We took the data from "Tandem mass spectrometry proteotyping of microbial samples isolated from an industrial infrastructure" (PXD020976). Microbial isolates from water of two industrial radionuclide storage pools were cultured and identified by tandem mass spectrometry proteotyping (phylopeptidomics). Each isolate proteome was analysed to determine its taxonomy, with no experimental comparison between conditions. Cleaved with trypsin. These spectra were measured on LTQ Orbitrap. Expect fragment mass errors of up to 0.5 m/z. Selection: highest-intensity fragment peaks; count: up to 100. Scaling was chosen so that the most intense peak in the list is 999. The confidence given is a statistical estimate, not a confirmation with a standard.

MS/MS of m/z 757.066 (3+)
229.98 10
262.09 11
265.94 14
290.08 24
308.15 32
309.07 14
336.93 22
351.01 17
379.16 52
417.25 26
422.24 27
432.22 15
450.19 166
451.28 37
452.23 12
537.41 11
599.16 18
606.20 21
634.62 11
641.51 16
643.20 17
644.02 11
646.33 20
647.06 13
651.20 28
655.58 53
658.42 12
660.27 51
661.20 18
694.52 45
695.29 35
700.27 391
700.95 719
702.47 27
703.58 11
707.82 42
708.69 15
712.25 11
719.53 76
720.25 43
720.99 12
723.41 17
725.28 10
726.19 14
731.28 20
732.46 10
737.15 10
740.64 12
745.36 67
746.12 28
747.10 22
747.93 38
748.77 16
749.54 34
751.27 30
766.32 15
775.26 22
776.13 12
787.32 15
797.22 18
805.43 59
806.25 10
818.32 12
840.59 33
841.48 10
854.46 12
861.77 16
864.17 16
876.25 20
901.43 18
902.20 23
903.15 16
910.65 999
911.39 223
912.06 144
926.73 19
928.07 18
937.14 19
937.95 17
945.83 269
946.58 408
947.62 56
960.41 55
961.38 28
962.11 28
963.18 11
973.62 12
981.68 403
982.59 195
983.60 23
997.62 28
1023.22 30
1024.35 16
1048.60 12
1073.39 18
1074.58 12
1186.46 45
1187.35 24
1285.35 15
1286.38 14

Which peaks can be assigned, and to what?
{"y4": 417.25, "y7 +DNE": 775.26, "y9 +GK": 960.41, "y18^2": 910.65, "y19^2 +A": 945.83, "y20^2 +A": 981.68, "y21^3 +H": 700.27, "b3 +IGH": 308.15, "b4 +A": 379.16, "b5 +A": 450.19, "b14^2": 655.58, "b16^2 +GK": 747.93, "b3-18": 290.08, "b14-18^2": 646.33, "b5+i": 451.28, "y7+i": 776.13, "y9+i": 961.38}

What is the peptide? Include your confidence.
{"IGHAAPLTGGIAHLGKDNENGAR": 0.99}